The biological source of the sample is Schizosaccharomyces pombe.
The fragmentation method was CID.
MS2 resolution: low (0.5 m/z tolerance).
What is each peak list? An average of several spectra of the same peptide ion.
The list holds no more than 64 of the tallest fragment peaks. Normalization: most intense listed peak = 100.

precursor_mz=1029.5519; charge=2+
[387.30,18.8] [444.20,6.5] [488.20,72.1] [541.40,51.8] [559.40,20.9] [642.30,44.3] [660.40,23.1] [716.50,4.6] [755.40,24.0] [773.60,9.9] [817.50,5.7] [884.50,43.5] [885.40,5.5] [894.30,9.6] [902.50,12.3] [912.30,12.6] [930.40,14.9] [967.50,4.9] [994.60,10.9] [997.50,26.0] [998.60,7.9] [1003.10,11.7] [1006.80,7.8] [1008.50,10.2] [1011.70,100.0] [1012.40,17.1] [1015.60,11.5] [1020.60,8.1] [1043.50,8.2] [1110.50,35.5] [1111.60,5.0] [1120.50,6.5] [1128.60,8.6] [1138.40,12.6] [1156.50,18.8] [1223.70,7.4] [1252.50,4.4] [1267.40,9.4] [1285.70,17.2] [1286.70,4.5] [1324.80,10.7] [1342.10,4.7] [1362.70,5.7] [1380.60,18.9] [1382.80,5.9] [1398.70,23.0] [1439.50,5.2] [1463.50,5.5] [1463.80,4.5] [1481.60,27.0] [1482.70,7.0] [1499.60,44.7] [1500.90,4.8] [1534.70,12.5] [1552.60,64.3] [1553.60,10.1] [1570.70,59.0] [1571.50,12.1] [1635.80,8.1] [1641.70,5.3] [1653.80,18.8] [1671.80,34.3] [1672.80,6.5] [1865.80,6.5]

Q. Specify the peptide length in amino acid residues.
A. Its length is 19 residues.

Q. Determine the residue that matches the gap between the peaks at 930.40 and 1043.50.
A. The spacing of 113.10 matches leucine or isoleucine (L/I), whose residue mass is 113.08.

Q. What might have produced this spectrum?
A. VADISTETIILELTATPDR, 0.99

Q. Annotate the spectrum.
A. 387.30 is y3; 488.20 is y4; 559.40 is y5; 642.30 is y6-H2O; 660.40 is y6; 716.50 is b7; 755.40 is y7-H2O; 773.60 is y7; 817.50 is b8; 902.50 is y8; 912.30 is b9-H2O; 930.40 is b9; 997.50 is y9-H2O; 998.60 is y9-H2O+i; 1015.60 is y9; 1020.60 is prec-H2O^2; 1043.50 is b10; 1128.60 is y10; 1138.40 is b11-H2O; 1156.50 is b11; 1223.70 is y11-H2O; 1285.70 is b12; 1286.70 is b12+i; 1324.80 is y12-H2O; 1380.60 is b13-H2O; 1398.70 is b13; 1481.60 is b14-H2O; 1482.70 is b14-H2O+i; 1499.60 is b14; 1570.70 is b15; 1571.50 is b15+i; 1641.70 is y15-H2O; 1653.80 is b16-H2O; 1671.80 is b16; 1672.80 is b16+i; 1865.80 is b18-H2O

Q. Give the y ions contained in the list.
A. y3, y4, y5, y6, y7, y8, y9 and y10.

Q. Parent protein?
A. Probable acetolactate synthase small subunit (SPBC14C8.04, O60086), residues 220 to 238.